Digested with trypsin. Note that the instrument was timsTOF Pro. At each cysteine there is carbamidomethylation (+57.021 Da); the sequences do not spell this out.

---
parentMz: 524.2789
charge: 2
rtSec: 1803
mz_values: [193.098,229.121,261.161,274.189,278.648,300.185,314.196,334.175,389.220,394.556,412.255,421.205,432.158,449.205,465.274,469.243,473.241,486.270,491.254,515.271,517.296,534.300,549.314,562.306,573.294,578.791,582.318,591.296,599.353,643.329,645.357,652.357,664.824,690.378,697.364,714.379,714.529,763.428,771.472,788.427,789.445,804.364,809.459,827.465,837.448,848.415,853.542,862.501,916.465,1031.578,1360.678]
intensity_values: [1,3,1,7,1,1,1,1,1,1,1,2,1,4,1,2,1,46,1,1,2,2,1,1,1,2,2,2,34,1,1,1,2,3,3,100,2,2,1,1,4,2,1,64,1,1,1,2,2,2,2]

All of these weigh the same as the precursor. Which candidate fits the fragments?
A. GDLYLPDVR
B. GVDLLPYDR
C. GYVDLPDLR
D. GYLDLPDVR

D, GYLDLPDVR. How many b and y ions match? 6 for A, 0 for B, 1 for C and 9 for D.

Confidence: 0.99
Interpreted peaks: 274.189 -> y2, 389.220 -> y3, 486.270 -> y4, 599.353 -> y5, 300.185 -> y5²⁺, 714.379 -> y6, 827.465 -> y7, 334.175 -> b3, 449.205 -> b4, 469.243 -> y4-NH3, 809.459 -> y7-H2O, 193.098 -> a2, 515.271 -> precursor-H2O²⁺, 229.121 -> int LD